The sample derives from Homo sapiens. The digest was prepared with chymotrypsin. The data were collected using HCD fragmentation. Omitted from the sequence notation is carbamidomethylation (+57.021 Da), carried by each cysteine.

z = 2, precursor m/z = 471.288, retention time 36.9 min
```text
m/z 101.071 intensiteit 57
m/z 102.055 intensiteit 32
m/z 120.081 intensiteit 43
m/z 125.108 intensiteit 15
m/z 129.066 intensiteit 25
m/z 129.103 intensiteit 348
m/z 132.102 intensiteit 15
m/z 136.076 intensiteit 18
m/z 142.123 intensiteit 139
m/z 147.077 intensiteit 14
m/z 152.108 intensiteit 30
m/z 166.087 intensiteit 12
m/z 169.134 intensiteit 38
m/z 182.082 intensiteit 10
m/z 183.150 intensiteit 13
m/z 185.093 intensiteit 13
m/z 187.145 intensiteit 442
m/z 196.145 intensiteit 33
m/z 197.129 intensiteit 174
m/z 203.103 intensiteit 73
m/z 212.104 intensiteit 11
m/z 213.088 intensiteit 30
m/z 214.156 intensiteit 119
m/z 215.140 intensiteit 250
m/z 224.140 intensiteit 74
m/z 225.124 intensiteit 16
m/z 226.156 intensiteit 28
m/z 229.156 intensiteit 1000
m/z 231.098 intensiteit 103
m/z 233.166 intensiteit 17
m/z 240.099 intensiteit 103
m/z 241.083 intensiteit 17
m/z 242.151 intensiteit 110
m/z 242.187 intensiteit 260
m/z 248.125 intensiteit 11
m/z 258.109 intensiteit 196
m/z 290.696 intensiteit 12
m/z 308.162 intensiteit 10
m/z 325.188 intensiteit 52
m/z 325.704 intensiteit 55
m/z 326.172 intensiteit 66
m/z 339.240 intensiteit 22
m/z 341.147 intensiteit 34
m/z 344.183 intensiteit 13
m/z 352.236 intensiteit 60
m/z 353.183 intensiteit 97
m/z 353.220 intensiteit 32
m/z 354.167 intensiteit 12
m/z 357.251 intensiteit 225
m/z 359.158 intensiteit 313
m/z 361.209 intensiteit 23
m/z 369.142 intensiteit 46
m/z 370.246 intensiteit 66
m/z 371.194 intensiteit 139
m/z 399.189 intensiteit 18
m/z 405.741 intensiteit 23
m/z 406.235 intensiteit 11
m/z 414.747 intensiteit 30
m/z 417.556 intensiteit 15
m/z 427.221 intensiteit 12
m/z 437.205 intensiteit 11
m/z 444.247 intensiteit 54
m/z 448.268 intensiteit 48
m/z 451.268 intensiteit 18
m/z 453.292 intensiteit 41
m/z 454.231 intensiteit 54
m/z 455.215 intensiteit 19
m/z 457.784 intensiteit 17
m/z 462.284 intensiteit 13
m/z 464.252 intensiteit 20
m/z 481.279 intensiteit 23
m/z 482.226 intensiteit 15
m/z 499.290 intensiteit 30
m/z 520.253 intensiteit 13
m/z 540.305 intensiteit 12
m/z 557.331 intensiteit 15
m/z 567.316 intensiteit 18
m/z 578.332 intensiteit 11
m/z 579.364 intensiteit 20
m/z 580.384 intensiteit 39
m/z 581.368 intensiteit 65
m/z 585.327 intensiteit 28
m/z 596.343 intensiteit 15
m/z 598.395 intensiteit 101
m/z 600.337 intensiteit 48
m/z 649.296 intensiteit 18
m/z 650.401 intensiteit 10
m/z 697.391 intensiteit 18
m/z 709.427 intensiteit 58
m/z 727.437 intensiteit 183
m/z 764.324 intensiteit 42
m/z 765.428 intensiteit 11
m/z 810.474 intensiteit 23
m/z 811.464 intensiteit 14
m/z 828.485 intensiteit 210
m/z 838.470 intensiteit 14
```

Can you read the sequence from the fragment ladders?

The precursor's neutral mass is 940.561 Da, given m/z 471.288 and charge 2+.

y series, read from the C-terminus, starting from water plus a proton (19.018):
y1 132.102: +113.084 = L/I
y2 229.156: +97.054 = P
y3 357.251: +128.095 = K
y5 598.395: +241.144 = a gap (could be L/I + Q, in either order)
y6 727.437: +129.042 = E
y7 828.485: +101.048 = T
From: last y ion; to: whole peptide (MH+); difference: 113.08 = L/I

b ladder, read from the N-terminal end, beginning with a proton (1.007):
b2 215.140: +214.133 = a gap (could be L/I + T, in either order)
b3 344.183: +129.043 = E
b5 585.327: +241.144 = a gap (could be L/I + Q, in either order)
b7 810.474: +225.147 = a gap (could be K + P, in either order)
Whole peptide (MH+, less water) minus the last b ion: 113.08 = L/I

Putting the steps together: LTE{241.144}KPL. This is not a full sequence. Any L could be I.

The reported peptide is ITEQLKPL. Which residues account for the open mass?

QL weighs 241.143, for the gap of 241.144.
Calculated mass 940.559 Da; observed 940.561 Da.

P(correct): 99%
Labelled peaks:
y2 229.16
a2 187.15
int TEQ 359.16
int LK 242.19
b2 215.14
y3 357.25
y7 828.49
int EQ 258.11
y6 727.44
b2-H2O 197.13
int EQL 371.19
int QL-CO 214.16
int QL 242.15
int TE 231.10
int EQ-H2O 240.10
y5 598.40
int EQL-H2O 353.18
int TE-CO 203.10
b3-H2O 326.17
int QLK 370.25
y5-NH3 581.37
y6-H2O 709.43
Q immonium 101.07
b4-H2O 454.23
int TEQ-H2O 341.15
E immonium 102.06
int TE-H2O 213.09
y7++ 414.75
int EQLK 499.29
int KP 226.16
b5 585.33
b7 810.47
b7++ 405.74
y3-H2O 339.24
b4-NH3 455.22
b5-H2O 567.32
a5 557.33
y1 132.10
y7-NH3 811.46
b3 344.18
p-H2O++ 462.28
y7-NH3++ 406.24